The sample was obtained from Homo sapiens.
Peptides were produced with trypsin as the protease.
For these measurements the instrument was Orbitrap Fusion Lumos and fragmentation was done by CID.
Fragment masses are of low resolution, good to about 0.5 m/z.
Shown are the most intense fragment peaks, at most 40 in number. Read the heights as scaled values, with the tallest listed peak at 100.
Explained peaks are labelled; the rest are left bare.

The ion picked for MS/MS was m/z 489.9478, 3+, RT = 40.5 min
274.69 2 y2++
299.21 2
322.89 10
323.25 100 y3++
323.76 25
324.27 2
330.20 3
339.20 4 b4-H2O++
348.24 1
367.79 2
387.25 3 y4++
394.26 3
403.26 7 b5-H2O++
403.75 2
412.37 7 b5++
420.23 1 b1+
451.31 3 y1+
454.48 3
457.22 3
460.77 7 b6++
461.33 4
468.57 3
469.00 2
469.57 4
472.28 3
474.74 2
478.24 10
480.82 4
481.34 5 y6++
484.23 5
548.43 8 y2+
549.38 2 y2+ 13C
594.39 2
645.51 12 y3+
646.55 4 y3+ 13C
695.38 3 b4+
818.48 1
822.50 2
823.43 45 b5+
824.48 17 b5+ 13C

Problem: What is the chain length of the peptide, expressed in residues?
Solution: 8 residues.

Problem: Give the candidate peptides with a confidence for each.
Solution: [+304.2071]-DSSTQPPK[+304.2071], 99%